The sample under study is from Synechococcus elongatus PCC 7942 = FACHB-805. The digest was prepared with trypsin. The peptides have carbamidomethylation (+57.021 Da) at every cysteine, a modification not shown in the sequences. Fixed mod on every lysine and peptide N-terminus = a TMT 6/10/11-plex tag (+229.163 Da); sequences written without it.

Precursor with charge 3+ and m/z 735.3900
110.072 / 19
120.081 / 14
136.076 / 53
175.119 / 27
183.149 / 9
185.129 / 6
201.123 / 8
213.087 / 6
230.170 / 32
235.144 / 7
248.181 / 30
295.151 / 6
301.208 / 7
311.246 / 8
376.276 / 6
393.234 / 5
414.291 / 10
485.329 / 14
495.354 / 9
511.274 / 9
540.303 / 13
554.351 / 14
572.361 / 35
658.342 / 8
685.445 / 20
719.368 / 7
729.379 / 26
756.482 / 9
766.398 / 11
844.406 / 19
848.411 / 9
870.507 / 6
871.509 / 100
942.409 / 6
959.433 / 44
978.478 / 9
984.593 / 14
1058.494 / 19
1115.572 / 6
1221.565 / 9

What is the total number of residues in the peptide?
19 residues.

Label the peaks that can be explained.
175.119 = y1 | 511.274 = y5 | 658.342 = y6 | 729.379 = y7 | 844.406 = y8 | 301.208 = b1 | 414.291 = b2 | 485.329 = b3 | 572.361 = b4 | 685.445 = b5 | 756.482 = b6 | 871.509 = b7 | 984.593 = b8 | 295.151 = y2-NH3 | 554.351 = b4-H2O | 185.129 = int LA | 201.123 = int SL | 110.072 = imm. H | 120.081 = imm. F | 136.076 = imm. Y | 230.170 = intact tag

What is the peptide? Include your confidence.
ALASLADIYVNDAFGAAHR [almost certain, 99%]

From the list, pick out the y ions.
y1, y5, y6, y7 and y8.